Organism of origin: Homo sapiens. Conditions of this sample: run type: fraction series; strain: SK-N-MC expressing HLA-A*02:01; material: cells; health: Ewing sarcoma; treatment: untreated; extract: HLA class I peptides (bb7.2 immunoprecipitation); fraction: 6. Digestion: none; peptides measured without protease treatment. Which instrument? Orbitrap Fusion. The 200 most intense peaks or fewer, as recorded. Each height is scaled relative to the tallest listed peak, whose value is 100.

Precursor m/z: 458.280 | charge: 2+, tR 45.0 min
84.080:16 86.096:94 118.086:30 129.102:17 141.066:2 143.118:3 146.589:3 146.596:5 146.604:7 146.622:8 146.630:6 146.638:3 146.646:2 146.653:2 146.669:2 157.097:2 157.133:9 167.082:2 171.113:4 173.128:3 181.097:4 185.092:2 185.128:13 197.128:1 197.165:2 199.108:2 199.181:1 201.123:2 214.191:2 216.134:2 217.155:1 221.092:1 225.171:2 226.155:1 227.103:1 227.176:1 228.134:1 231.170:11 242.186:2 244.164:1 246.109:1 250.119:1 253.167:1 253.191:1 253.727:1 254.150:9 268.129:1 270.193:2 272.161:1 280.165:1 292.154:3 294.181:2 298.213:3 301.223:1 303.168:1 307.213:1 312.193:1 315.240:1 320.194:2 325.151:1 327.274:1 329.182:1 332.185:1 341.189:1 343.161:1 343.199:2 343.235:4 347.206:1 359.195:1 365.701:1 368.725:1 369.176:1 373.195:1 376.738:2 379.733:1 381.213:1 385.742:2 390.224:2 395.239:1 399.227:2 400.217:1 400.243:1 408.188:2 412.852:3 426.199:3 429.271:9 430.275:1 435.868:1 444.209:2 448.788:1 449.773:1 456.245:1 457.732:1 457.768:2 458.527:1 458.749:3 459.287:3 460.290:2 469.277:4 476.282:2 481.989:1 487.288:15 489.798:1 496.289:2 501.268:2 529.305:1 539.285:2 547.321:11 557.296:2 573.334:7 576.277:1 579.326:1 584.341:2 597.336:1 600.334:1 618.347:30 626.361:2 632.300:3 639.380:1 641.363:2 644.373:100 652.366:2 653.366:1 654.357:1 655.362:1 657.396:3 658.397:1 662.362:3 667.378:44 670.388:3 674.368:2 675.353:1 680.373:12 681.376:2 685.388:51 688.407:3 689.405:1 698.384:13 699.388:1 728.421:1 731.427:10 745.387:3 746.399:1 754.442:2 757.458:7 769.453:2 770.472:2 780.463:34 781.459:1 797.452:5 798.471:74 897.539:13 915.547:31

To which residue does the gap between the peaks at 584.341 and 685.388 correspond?
The gap is 101.047, which matches threonine (T), residue mass 101.048.

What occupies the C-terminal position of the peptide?
Residue: valine (V).

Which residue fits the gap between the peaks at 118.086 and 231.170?
A difference of 113.084 is observed; it matches leucine or isoleucine (L/I), residue mass 113.084.

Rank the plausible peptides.
KITGSPTLV - near certain

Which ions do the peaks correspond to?
84.080 Imm-K-NH3, 86.096 Imm-L/I, 118.086 y1, 157.097 SP-CO internal, 167.082 SP-H2O internal, 171.113 PT-CO internal, 181.097 PT-H2O internal, 185.092 SP internal, 199.108 PT internal, 214.191 a2, 231.170 y2, 242.186 b2, 246.109 TGS internal, 294.181 PTL-H2O internal, 312.193 PTL internal, 315.240 a3, 343.161 TGSP internal, 343.199 b7(2+), 343.235 b3, 359.195 ITGS internal, 429.271 y4, 430.275 y4 isotope, 469.277 b5-H2O, 487.288 b5, 584.341 b6, 657.396 a7, 658.397 a7 isotope, 667.378 b7-H2O, 674.368 y7, 685.388 b7, 769.453 y8-H2O, 780.463 b8-H2O, 798.471 b8, 915.547 parent
Likely interfering peptide: GTLAEVRAV (2+), giving 272.161 b3, 573.334 y5, 644.373 y6, 757.458 y7